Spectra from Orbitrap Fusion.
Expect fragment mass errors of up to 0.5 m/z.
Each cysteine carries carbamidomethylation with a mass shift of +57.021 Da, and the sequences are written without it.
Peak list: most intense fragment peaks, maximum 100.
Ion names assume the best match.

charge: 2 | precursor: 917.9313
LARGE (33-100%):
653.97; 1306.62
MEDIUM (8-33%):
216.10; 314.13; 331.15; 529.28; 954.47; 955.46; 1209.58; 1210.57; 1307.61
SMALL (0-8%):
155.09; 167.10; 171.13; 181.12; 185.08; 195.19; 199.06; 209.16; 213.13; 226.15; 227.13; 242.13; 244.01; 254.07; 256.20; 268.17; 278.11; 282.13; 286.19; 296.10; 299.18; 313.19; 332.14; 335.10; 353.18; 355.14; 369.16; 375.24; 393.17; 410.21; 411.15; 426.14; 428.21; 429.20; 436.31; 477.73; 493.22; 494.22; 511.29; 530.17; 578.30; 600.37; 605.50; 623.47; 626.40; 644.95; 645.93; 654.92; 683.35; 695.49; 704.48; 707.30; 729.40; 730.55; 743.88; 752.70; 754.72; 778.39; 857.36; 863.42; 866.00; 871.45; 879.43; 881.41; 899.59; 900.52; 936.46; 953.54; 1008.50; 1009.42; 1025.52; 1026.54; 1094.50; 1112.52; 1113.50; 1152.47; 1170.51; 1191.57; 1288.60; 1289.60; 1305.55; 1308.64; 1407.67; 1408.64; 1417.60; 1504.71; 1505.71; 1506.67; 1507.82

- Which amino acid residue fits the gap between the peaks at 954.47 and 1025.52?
  The spacing comes out at 71.05. That corresponds to alanine (A), residue mass 71.04.

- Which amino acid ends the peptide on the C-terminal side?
  K = lysine.

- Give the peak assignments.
  y3 = 299.18, y6 = 600.37, y7 = 729.40, y9 = 954.47, y9^2 = 477.73, y10 = 1025.52, y11 = 1112.52, y12 = 1209.58, y12^2 = 605.50, y13 = 1306.62, y13^2 = 653.97, y15 = 1504.71, b2 = 216.10, b3 = 331.15, b9 = 881.41, y10-NH3 = 1008.50, y13-H2O^2 = 644.95, b2-NH3 = 199.06, b3-NH3 = 314.13, y5 or b5 = 529.28, y7 isotope = 730.55, y9 isotope = 955.46, y10-NH3 isotope = 1009.42, y10 isotope = 1026.54, y11 isotope = 1113.50, y12 isotope = 1210.57, y13 isotope = 1307.61, y15 isotope = 1505.71

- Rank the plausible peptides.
  SQDPTPPSAPQEATEGSK[+8.0142] (99%)

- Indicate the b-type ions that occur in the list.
  b2, b3 and b9.

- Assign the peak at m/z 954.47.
  The signal at m/z 954.47 is annotated y9: the last 9 residues (PQEATEGSK), charge 1+.

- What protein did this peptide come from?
  Serine/threonine-protein phosphatase 6 regulatory subunit 1 (PPP6R1, Q9UPN7), residues 770 to 787.